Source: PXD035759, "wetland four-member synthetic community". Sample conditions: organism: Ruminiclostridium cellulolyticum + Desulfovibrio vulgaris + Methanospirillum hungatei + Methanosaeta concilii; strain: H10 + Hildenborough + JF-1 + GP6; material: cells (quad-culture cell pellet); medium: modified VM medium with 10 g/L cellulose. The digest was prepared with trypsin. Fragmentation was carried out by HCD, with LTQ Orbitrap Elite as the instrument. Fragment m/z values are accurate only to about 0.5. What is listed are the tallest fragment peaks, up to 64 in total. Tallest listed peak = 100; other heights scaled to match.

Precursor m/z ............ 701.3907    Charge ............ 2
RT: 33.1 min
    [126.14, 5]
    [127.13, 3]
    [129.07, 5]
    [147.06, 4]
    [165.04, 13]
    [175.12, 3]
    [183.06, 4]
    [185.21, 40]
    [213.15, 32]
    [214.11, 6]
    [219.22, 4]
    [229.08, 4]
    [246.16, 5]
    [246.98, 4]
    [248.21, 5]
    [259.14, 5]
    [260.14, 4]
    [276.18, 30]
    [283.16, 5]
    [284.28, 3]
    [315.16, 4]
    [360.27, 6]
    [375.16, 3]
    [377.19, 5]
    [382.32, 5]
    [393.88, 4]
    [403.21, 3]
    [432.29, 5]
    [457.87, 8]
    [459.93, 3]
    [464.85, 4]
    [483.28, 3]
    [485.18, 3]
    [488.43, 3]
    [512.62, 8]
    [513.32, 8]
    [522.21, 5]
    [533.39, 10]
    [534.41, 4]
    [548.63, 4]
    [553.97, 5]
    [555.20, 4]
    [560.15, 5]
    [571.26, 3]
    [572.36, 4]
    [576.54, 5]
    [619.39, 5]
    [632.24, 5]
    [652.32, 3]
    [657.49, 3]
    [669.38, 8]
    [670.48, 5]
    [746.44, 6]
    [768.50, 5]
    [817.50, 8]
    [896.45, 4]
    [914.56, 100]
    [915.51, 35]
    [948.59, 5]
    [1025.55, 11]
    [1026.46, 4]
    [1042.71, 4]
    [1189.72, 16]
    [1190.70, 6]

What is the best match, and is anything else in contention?
IVFQPANVTGEVK (0.99)

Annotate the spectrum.
129.07 = y1-H2O+, 147.06 = y1+, 185.21 = a2+, 213.15 = b2+, 246.16 = y2+, 360.27 = b3+, 375.16 = y3+, 432.29 = y4+, 457.87 = y9++, 488.43 = b4+, 533.39 = y5+, 534.41 = y5+ isotope, 746.44 = y7+, 817.50 = y8+, 896.45 = y9-H2O+, 914.56 = y9+, 915.51 = y9+ isotope, 1025.55 = y10-NH3+, 1026.46 = y10-NH3+ isotope, 1042.71 = y10+, 1189.72 = y11+, 1190.70 = y11+ isotope

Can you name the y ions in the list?
y1, y2, y3, y4, y5, y7, y8, y9, y10 and y11.

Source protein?
Elongation factor 1-alpha (tuf, F4BU75, Methanothrix soehngenii), residues 259 to 271.

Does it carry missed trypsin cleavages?
No missed sites.